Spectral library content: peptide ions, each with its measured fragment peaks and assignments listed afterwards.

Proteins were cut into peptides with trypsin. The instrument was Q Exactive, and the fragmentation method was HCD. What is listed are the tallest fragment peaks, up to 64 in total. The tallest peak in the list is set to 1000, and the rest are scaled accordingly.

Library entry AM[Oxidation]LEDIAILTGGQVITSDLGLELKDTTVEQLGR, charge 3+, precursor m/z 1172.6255
243.11 Th / 193 (int(GGQ))
243.13 Th / 168 (int(LE))
261.13 Th / 155 (int(M[Oxidation]L))
300.16 Th / 178 (int(DIA))
332.16 Th / 488 (b3)
342.18 Th / 165 (int(GGQV))
344.16 Th / 209 (int(TGGQ))
345.22 Th / 121 (y3)
358.16 Th / 293 (int(LED))
390.17 Th / 139 (int(M[Oxidation]LE))
403.20 Th / 111
411.19 Th / 127
429.20 Th / 144 (int(EDIA))
443.22 Th / 218
461.21 Th / 267 (b4)
473.28 Th / 288 (y4)
505.20 Th / 193 (int(M[Oxidation]LED))
512.24 Th / 119 (b5-CH4SO)
542.28 Th / 172
556.31 Th / 237
558.22 Th / 260 (b5-H2O)
576.23 Th / 528 (b5)
602.33 Th / 249 (y5)
625.32 Th / 247 (b6-CH4SO)
644.29 Th / 110
647.27 Th / 258
661.32 Th / 210 (a6)
669.40 Th / 120
689.32 Th / 411 (b6)
696.36 Th / 199 (b7-CH4SO)
742.34 Th / 130 (b7-H2O)
760.35 Th / 633 (b7)
809.44 Th / 134 (b8-CH4SO)
838.35 Th / 161
873.44 Th / 398 (b8)
903.49 Th / 473 (y8)
988.02 Th / 131 (y18^2)
988.52 Th / 203 (y18^2 13C)
1018.52 Th / 488 (y9)
1044.56 Th / 164 (y19^2)
1045.07 Th / 235 (y19^2 13C)
1094.60 Th / 187
1146.61 Th / 349 (y10)
1186.64 Th / 232 (y22^2)
1215.15 Th / 715 (y23^2)
1259.70 Th / 374 (y11)
1265.67 Th / 775 (y24^2)
1313.71 Th / 180 (y25-NH3^2)
1322.21 Th / 1000 (y25^2)
1353.59 Th / 110
1378.76 Th / 472 (y26^2)
1388.74 Th / 335 (y12)
1414.28 Th / 522 (y27^2)
1471.32 Th / 176
1501.82 Th / 149 (y13)
1528.33 Th / 113 (y29^2)
1528.83 Th / 239 (y29^2 13C)
1558.84 Th / 606 (y14)
1671.93 Th / 467 (y15)
1786.95 Th / 205 (y16)
1873.99 Th / 314 (y17)
1975.03 Th / 612 (y18)
2088.12 Th / 321 (y19)
2188.19 Th / 136
Chance of being right: 99%

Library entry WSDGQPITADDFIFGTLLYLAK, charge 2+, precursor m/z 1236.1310
175.12 Th / 55
183.15 Th / 372
186.09 Th / 279
190.08 Th / 57
200.14 Th / 57 (y2-H2O)
203.07 Th / 83
211.14 Th / 178
218.15 Th / 93 (y2)
228.11 Th / 51
246.12 Th / 59 (a2)
257.09 Th / 109
259.10 Th / 67
274.12 Th / 325 (b2)
277.11 Th / 69
277.16 Th / 54
288.13 Th / 93
294.18 Th / 62 (int(PIT-H2O))
301.11 Th / 203 (int(DGQ))
312.19 Th / 215 (int(PIT))
331.23 Th / 244 (y3)
354.11 Th / 57
371.13 Th / 78 (b3-H2O)
372.12 Th / 184
376.19 Th / 49 (int(DFI))
388.15 Th / 292 (int(SDGQ))
437.91 Th / 57
446.17 Th / 241 (b4)
463.19 Th / 475
494.30 Th / 283 (y4)
528.64 Th / 53
529.20 Th / 86
539.19 Th / 167
546.23 Th / 63 (a5)
557.20 Th / 202 (b5-NH3)
562.25 Th / 50
574.22 Th / 371 (b5)
607.38 Th / 101 (y5)
614.28 Th / 78
645.29 Th / 75
663.30 Th / 59
720.46 Th / 80 (y6)
760.35 Th / 80
808.46 Th / 58
873.43 Th / 86
878.53 Th / 261 (y8)
891.43 Th / 63
951.43 Th / 55
1025.60 Th / 374 (y9)
1046.60 Th / 73
1138.69 Th / 70 (y10)
1160.56 Th / 97
1185.59 Th / 76
1285.74 Th / 88
1286.76 Th / 170
1356.10 Th / 75
1400.78 Th / 97 (y12)
1515.81 Th / 187 (y13)
1538.88 Th / 66
1586.84 Th / 89 (y14)
1587.85 Th / 309
1687.90 Th / 356 (y15)
1688.89 Th / 425
1898.03 Th / 407 (y17)
1899.03 Th / 1000
Chance of being right: 99%

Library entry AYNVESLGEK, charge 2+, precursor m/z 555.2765
84.08 Th / 84 (Imm-K-NH3)
86.10 Th / 134 (Imm-L/I)
87.06 Th / 176 (Imm-N)
88.04 Th / 36
91.92 Th / 18
97.27 Th / 13
102.06 Th / 21 (Imm-E)
110.07 Th / 89
120.08 Th / 44
129.10 Th / 120 (y1-H2O)
130.09 Th / 61 (y1-NH3)
136.08 Th / 1000 (Imm-Y)
147.11 Th / 127 (y1)
159.08 Th / 16 (int(GE-CO))
166.05 Th / 25
169.10 Th / 19
186.12 Th / 164 (int(NV-CO))
187.07 Th / 24 (int(GE))
197.13 Th / 26
201.12 Th / 23 (int(SL))
207.11 Th / 933 (a2)
214.12 Th / 85 (int(NV))
215.14 Th / 61
229.12 Th / 26 (int(VE))
234.12 Th / 19
235.11 Th / 260 (b2)
240.13 Th / 19
243.13 Th / 18
258.14 Th / 41 (y2-H2O)
260.20 Th / 22
261.09 Th / 17
276.15 Th / 32 (y2)
278.11 Th / 96 (int(YN))
294.18 Th / 17
300.15 Th / 18 (int(LGE))
312.15 Th / 20
316.15 Th / 15 (y3-NH3)
332.16 Th / 16
333.18 Th / 179 (y3)
343.16 Th / 33 (int(NVE))
349.15 Th / 110 (b3)
369.18 Th / 15
387.19 Th / 21 (int(ESLG))
412.18 Th / 27
421.20 Th / 15
430.19 Th / 26 (int(NVES))
446.26 Th / 92 (y4)
533.29 Th / 189 (y5)
644.32 Th / 59 (y6-H2O)
662.33 Th / 240 (y6)
761.40 Th / 153 (y7)
768.42 Th / 18
771.38 Th / 24
857.43 Th / 15 (y8-H2O)
858.42 Th / 62 (y8-NH3)
867.49 Th / 14
875.44 Th / 282 (y8)
1021.48 Th / 19 (y9-NH3)
Chance of being right: 99%

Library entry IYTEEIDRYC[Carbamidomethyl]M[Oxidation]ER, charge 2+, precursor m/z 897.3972
136.08 Th / 58 (Imm-Y)
143.12 Th / 28
171.11 Th / 17
175.12 Th / 104 (y1)
187.15 Th / 16
231.10 Th / 18
249.16 Th / 90 (a2)
254.15 Th / 16
272.16 Th / 19
277.15 Th / 48 (b2)
304.16 Th / 19 (y2)
360.14 Th / 16 (int(TEE))
378.20 Th / 14 (b3)
433.70 Th / 97 (y6-CH4SO^2)
465.70 Th / 72 (y6^2)
523.20 Th / 11 (int(YTEE))
547.76 Th / 18 (y8-CH4SO^2)
579.75 Th / 15 (y8^2)
612.28 Th / 21 (y9-CH4SO^2)
636.29 Th / 14 (b5)
644.28 Th / 13 (y9^2)
710.29 Th / 21 (y5-CH4SO)
806.88 Th / 32
813.87 Th / 18
819.89 Th / 13
822.38 Th / 21
822.87 Th / 82
836.39 Th / 11
843.38 Th / 18
849.37 Th / 13
851.88 Th / 11
856.39 Th / 20
856.89 Th / 29
864.40 Th / 15 (b7)
865.40 Th / 1000 (parent-CH4SO^2)
888.39 Th / 30 (parent-H2O^2)
964.39 Th / 19
1020.50 Th / 13 (b8)
1028.39 Th / 15 (y7-NH3)
1077.48 Th / 16
1206.52 Th / 14
1335.56 Th / 12
1436.61 Th / 30
1500.61 Th / 18 (y11-NH3)
1555.67 Th / 19 (b12-CH4SO)
1556.68 Th / 23 (b12-CH4SO 13C)
1573.69 Th / 13
Chance of being right: 99%

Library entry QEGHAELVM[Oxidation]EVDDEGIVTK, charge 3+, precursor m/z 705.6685
147.11 Th / 219 (y1)
166.09 Th / 121
183.11 Th / 145 (int(VT-H2O))
185.06 Th / 100
195.08 Th / 81
201.12 Th / 135 (int(VT))
213.09 Th / 75
230.15 Th / 130 (y2-H2O)
231.06 Th / 86 (int(DD))
247.11 Th / 86 (int(VM[Oxidation]))
248.16 Th / 529 (y2)
249.09 Th / 154 (int(M[Oxidation]E-CO))
259.07 Th / 194 (int(M[Oxidation]E-H2O))
277.08 Th / 448 (int(M[Oxidation]E))
302.10 Th / 135 (int(DEG))
317.63 Th / 220 (b6-H2O^2)
326.64 Th / 102 (b6^2)
334.18 Th / 100
347.23 Th / 531 (y3)
369.18 Th / 98
374.17 Th / 269 (b7-H2O^2)
376.15 Th / 172 (int(VM[Oxidation]E))
383.18 Th / 220 (b7^2)
395.17 Th / 78 (int(EGHA))
407.17 Th / 141
417.12 Th / 260 (int(DDEG))
418.72 Th / 115
423.71 Th / 94 (b8-H2O^2)
432.71 Th / 162 (b8^2)
434.18 Th / 86 (b4-H2O)
435.16 Th / 185 (b4-NH3)
447.26 Th / 88
497.23 Th / 166 (b9-H2O^2)
502.21 Th / 101
505.21 Th / 80 (b5-H2O)
506.20 Th / 150 (b5-NH3)
506.23 Th / 188 (b9^2)
517.33 Th / 292 (y5)
523.23 Th / 95 (b5)
530.21 Th / 200
594.29 Th / 88
629.28 Th / 112
634.26 Th / 246 (b6-H2O)
635.24 Th / 482 (b6-NH3)
646.38 Th / 276 (y6)
652.27 Th / 315 (b6)
720.33 Th / 87
730.32 Th / 82
737.36 Th / 109 (a7)
747.34 Th / 234 (b7-H2O)
748.33 Th / 500 (b7-NH3)
761.40 Th / 300 (y7)
765.35 Th / 517 (b7)
846.41 Th / 176 (b8-H2O)
847.39 Th / 355 (b8-NH3)
864.42 Th / 492 (b8)
876.43 Th / 1000 (y8)
975.50 Th / 402 (y9)
994.43 Th / 100 (b9-NH3)
1011.45 Th / 82 (b9)
1086.53 Th / 77 (y10-H2O)
1104.54 Th / 324 (y10)
1187.58 Th / 109 (y11-CH4SO)
1251.58 Th / 97 (y11)
Chance of being right: 99%